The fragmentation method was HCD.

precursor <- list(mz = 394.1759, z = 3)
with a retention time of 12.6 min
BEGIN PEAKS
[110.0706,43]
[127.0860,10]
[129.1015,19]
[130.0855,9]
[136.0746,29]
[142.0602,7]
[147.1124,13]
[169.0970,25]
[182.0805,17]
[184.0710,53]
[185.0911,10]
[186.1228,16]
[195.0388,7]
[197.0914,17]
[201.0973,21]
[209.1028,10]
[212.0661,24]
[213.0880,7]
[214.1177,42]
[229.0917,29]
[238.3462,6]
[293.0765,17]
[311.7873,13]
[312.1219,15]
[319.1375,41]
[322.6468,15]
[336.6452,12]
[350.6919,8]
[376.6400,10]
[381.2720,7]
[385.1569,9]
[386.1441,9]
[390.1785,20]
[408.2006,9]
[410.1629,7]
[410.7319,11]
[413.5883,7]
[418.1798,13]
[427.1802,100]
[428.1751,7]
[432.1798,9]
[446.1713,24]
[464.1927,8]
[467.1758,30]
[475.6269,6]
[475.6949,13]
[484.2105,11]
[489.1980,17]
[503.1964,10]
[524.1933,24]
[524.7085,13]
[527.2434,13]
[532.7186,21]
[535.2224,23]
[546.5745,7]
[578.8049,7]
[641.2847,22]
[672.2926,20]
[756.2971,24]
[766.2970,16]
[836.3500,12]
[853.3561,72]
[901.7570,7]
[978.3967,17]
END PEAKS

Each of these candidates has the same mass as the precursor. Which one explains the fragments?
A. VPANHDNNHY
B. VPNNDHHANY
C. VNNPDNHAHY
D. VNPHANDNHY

VNNPDNHAHY, labeled C. Matches among the b and y ions: 2 for A, 3 for B, 10 for C and 4 for D.

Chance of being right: 0.99
Fragment matches:
* 110.0706 = H immonium
* 136.0746 = Y immonium
* 182.0805 = y1
* 185.0911 = internal PD-CO
* 186.1228 = a2
* 197.0914 = b2-NH3
* 201.0973 = internal NN-CO
* 209.1028 = internal HA
* 213.0880 = internal PD
* 214.1177 = b2
* 229.0917 = internal NN
* 319.1375 = y2
* 390.1785 = y3
* 418.1798 = y7-H2O^2
* 427.1802 = y7^2
* 475.6949 = y8-NH3^2
* 484.2105 = y8^2
* 527.2434 = y4
* 532.7186 = y9-NH3^2
* 535.2224 = internal PDNHA
* 641.2847 = y5
* 756.2971 = y6
* 853.3561 = y7